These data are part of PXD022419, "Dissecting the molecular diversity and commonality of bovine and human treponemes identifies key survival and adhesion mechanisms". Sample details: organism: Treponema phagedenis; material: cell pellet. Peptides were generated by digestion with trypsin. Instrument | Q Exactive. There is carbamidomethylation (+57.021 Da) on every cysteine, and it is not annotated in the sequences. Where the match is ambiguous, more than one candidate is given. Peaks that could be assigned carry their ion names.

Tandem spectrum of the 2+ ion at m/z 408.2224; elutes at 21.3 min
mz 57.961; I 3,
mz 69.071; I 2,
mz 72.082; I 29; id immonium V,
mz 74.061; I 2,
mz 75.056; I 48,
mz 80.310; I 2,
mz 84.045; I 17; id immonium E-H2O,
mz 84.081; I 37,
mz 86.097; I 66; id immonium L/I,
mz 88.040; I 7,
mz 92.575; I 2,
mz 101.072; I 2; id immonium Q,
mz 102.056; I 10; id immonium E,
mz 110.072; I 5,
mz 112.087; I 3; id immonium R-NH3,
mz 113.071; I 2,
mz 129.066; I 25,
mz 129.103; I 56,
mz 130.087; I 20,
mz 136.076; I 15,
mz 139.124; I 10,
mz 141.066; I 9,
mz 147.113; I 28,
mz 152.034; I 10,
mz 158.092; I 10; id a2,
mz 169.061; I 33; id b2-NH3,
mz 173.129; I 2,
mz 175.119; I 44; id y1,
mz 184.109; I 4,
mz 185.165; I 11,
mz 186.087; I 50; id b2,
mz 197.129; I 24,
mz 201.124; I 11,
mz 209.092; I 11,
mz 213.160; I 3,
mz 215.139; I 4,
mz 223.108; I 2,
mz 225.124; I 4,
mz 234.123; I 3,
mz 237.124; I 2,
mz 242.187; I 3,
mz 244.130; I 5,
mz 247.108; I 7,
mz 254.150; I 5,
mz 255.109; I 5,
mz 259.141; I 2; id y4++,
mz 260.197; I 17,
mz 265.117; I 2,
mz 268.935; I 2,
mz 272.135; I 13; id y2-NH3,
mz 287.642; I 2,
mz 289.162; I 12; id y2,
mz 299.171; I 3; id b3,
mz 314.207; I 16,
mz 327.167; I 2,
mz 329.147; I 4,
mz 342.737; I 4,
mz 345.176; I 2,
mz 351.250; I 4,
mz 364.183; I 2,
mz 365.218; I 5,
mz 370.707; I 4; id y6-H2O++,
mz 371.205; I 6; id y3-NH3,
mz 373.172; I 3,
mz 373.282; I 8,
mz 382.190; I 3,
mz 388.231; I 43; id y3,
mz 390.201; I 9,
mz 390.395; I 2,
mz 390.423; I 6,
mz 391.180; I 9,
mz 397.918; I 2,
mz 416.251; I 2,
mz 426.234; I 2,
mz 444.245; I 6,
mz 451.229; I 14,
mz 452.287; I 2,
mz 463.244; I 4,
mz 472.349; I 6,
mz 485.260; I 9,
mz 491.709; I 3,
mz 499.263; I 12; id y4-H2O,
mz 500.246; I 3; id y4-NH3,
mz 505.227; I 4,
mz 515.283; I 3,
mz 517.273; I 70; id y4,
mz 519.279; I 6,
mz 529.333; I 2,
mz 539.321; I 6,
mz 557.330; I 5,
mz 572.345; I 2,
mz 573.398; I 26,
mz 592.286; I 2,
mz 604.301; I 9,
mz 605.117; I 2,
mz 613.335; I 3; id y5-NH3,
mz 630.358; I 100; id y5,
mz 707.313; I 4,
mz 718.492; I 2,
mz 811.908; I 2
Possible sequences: {"GQLEVNR": "99%"}
Theoretical neutral mass: 814.4297 Da
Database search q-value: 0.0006
Observed mass: 814.430 Da
Stretches of unproven order: G1-Q2